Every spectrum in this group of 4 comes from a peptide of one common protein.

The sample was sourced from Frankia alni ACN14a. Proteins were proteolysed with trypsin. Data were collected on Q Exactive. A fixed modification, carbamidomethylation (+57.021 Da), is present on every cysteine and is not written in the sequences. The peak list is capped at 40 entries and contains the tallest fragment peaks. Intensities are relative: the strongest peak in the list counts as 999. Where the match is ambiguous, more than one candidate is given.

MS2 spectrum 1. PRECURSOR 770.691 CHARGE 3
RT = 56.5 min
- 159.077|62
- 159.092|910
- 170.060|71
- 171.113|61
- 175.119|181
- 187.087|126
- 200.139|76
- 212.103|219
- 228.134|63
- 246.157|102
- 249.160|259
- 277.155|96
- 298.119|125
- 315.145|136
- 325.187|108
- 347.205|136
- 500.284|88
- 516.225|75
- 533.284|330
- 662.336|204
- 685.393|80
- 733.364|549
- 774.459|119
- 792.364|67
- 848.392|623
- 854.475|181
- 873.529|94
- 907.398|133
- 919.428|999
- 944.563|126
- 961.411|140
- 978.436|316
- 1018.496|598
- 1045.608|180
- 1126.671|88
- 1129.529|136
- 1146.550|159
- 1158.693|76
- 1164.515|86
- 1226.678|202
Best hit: YIGACNLDAWQVADAEWTAR
How sure: almost certain, 99%
Other contenders: none in contention
Annotated peaks: 175.12 y1+, 246.16 y2+, 347.21 y3+, 533.28 y4+, 733.36 y6+, 848.39 y7+, 919.43 y8+, 1018.50 y9+, 1146.55 y10+, 277.16 b2+, 792.36 b7+, 907.40 b8+, 978.44 b9+, 1164.52 b10+, 1129.53 y10-NH3+, 961.41 b9-NH3+, 249.16 a2+, 171.11 internal-IG, 200.14 internal-NL-CO, 228.13 internal-NL, 315.15 internal-WQ, 159.09 Imm-W

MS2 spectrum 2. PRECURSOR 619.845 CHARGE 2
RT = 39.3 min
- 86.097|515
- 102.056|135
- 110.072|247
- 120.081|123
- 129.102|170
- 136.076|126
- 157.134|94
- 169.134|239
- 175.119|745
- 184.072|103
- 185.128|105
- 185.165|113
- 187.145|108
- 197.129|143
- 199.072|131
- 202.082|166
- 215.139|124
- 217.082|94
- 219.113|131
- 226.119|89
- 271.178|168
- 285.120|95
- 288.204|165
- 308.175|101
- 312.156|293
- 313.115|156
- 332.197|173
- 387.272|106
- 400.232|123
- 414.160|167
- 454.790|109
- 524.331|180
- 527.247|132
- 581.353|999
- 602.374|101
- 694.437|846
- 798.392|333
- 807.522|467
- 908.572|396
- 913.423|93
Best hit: GGSETLLGHVLR
How sure: almost certain, 99%
Other contenders: none in contention
Annotated peaks: 175.12 y1+, 288.20 y2+, 387.27 y3+, 524.33 y4+, 581.35 y5+, 694.44 y6+, 807.52 y7+, 908.57 y8+, 454.79 y8++, 202.08 b3+, 271.18 y2-NH3+, 184.07 b3-H2O+, 313.12 b4-H2O+, 414.16 b5-H2O+, 527.25 b6-H2O+, 187.15 internal-TL-CO, 197.13 internal-TL-H2O, 199.07 internal-SE-H2O, 215.14 internal-TL, 217.08 internal-SE, 308.18 internal-LGH, 86.10 Imm-L/I, 102.06 Imm-E, 110.07 Imm-H

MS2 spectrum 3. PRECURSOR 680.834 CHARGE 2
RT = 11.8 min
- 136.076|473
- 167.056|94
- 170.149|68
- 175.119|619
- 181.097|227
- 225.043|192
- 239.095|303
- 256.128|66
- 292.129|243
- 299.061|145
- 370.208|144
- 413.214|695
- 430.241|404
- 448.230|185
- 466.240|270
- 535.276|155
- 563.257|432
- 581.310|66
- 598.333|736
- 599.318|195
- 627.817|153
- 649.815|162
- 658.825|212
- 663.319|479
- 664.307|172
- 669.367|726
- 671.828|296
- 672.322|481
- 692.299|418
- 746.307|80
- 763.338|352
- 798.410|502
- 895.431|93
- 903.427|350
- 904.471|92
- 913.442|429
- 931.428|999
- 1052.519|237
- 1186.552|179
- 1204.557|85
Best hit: YQRDEAPAPGTR
How sure: almost certain, 99%
Other contenders: none in contention
Annotated peaks: 175.12 y1+, 430.24 y4+, 598.33 y6+, 669.37 y7+, 798.41 y8+, 913.44 y9+, 535.28 y10++, 292.13 b2+, 448.23 b3+, 563.26 b4+, 692.30 b5+, 763.34 b6+, 931.43 b8+, 1186.55 b11+, 413.21 y4-NH3+, 581.31 y6-NH3+, 895.43 y9-H2O+, 1052.52 y10-NH3+, 746.31 b6-NH3+, 664.31 a5+, 903.43 a8+, 671.83 prec-H2O++, 672.32 prec-NH3++, 256.13 internal-PGT, 136.08 Imm-Y

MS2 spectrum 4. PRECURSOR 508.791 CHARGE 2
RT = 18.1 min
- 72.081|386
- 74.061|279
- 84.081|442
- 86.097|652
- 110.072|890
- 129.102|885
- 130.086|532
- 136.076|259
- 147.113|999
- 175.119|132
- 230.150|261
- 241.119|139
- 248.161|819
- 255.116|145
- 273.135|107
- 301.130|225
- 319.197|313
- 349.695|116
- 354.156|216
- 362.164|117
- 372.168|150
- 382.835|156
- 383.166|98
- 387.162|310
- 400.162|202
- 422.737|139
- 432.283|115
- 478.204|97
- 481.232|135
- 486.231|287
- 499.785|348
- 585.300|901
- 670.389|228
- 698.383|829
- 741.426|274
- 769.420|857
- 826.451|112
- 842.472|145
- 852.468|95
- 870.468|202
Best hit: RDDVVLATK
How sure: almost certain, 99%
Other contenders: none in contention
Annotated peaks: 147.11 y1+, 248.16 y2+, 319.20 y3+, 432.28 y4+, 387.16 b3+, 486.23 b4+, 585.30 b5+, 698.38 b6+, 349.70 b6++, 769.42 b7+, 870.47 b8+, 129.10 y1-H2O+, 130.09 y1-NH3+, 230.15 y2-H2O+, 670.39 a6+, 741.43 a7+, 842.47 a8+, 499.79 prec-H2O++, 72.08 Imm-V, 74.06 Imm-T, 84.08 Imm-K-NH3, 86.10 Imm-L/I

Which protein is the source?
Oxidoreductase (FRAAL0954, Q0RS45).

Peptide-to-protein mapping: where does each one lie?
GGSETLLGHVLR (81-92), RDDVVLATK (95-103), YIGACNLDAWQVADAEWTAR (173-192), YQRDEAPAPGTR (243-254).

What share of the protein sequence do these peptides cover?
A total of 53 of 342 residues (15%).